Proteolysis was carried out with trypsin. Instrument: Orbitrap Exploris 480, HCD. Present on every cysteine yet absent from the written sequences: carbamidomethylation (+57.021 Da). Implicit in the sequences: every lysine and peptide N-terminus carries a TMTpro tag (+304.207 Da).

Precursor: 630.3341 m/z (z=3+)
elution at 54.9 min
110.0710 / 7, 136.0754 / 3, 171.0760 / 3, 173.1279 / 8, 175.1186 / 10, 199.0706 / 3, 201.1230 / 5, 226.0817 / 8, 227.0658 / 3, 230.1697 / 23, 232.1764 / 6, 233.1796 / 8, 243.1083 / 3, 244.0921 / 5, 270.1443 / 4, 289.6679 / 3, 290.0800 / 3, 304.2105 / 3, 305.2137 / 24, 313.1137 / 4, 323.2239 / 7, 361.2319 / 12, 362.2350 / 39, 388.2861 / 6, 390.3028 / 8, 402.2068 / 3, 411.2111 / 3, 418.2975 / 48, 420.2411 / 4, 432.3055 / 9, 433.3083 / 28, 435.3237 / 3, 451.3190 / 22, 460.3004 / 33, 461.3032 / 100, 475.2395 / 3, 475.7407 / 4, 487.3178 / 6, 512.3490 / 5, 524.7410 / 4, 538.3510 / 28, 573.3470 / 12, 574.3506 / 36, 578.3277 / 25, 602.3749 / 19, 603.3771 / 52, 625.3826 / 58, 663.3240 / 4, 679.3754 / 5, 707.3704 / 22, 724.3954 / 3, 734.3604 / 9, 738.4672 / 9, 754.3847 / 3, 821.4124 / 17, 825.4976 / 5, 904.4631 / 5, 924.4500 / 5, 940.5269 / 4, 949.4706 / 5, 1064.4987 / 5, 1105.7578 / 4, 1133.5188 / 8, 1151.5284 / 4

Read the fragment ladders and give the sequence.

Neutral mass 1887.980 Da (precursor m/z 630.3341, 3+).

y ladder, read from the C-terminal end, beginning with water plus a proton (19.018):
y1 451.3190: +432.3012 = K(+304.21)
y2 538.3510: +87.0320 = S
y3 625.3826: +87.0316 = S
y4 738.4672: +113.0846 = L/I
y5 825.4976: +87.0304 = S
y6 940.5269: +115.0293 = D
Last y ion to whole peptide (MH+): 948.46 = unidentified residues

The b series goes from the N-terminus, and its starting value is a proton (1.007):
b1 418.2975: +417.2902 = L/I with the terminal +304.21
b2 578.3277: +160.0302 = C(+57.02)
b3 707.3704: +129.0427 = E
b4 821.4124: +114.0420 = N
b5 949.4706: +128.0582 = Q
b6 1064.4987: +115.0281 = D
b7 1151.5284: +87.0297 = S

The matched peptide reads ICENQDSISSK and has a calculated mass of 1887.986 Da. These steps cannot tell L from I.

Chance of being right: 99%
Interpreted peaks:
* 305.2137 = cleaved tag
* 390.3028 = a1
* 418.2975 = b1
* 433.3083 = y1-H2O
* 451.3190 = y1
* 538.3510 = y2
* 578.3277 = b2
* 625.3826 = y3
* 679.3754 = a3
* 707.3704 = b3
* 738.4672 = y4
* 821.4124 = b4
* 825.4976 = y5
* 940.5269 = y6
* 949.4706 = b5
* 1064.4987 = b6
* 1133.5188 = b7-H2O
* 1151.5284 = b7